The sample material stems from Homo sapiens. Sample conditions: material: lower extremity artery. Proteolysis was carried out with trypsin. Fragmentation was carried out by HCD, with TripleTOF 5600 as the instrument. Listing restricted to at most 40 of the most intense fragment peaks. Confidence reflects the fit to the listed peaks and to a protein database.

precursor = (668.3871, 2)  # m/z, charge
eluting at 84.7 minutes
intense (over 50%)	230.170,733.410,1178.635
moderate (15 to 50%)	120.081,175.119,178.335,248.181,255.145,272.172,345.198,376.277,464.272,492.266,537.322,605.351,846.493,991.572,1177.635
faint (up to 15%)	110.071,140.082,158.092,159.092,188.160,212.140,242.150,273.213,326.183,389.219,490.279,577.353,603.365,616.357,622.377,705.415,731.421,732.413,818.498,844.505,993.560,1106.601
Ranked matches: {"[TMT6plex]-DFLQLFAPR": "near certain, 99%"}
Molecular formula: C61[13C]4H99N14[15N]O15
Precursor mass error: +3.5 ppm
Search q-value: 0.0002
From protein: Transforming growth factor beta-1-induced transcript 1 protein (TGFB1I1, O43294)
Organism: Homo sapiens
Order taken from the database: none
Peak assignments: 733.410 b4, 230.170 cleaved tag, 255.145 y2-17, 120.081 imm. F, 846.493 b5, 605.351 b3, 991.572 y8, 345.198 b1, 492.266 b2, 464.272 a2, 272.172 y2, 175.119 y1, 993.560 b6, 389.219 internal FLQ, 158.092 y1-17, 577.353 a3, 731.421 y6, 705.415 a4, 490.279 y4, 603.365 y5, 818.498 a5, 326.183 y3-17, 844.505 y7, 242.150 internal LQ